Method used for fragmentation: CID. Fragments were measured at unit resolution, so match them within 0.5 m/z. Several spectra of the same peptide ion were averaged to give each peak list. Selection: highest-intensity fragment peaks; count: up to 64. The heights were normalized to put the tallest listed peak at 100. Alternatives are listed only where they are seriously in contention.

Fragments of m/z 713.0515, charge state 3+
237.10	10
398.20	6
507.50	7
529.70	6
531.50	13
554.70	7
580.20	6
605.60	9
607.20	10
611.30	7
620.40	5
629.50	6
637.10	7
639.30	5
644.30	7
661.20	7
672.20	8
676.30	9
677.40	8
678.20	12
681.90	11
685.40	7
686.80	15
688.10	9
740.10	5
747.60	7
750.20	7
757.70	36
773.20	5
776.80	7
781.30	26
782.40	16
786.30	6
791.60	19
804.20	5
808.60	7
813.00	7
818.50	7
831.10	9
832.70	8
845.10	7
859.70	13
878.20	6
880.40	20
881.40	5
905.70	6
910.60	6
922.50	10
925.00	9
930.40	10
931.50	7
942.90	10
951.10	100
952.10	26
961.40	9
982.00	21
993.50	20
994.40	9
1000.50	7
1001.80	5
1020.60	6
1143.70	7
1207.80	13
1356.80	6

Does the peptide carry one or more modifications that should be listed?
None to report.

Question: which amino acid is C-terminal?
Arginine, i.e. R.

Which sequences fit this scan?
#1 HVGSSVSFETILVHLQLDR: very high, 99%

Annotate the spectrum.
237.10 b2 | 531.50 y4 | 620.40 b12-H2O^2+ | 629.50 b12^2+ | 644.30 y5 | 747.60 b14^2+ | 781.30 y6 | 782.40 y6 13C | 804.20 b15^2+ | 880.40 y7 | 881.40 y7 13C | 922.50 y16^2+ | 925.00 b17^2+ | 930.40 b9 | 951.10 y17^2+ | 982.00 b18^2+ | 993.50 y8 | 994.40 y8 13C | 1000.50 y18^2+ | 1207.80 y10 | 1356.80 b13

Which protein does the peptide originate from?
COP9 signalosome complex subunit 7 (csn71, Q9UUJ7), residues 76 to 94.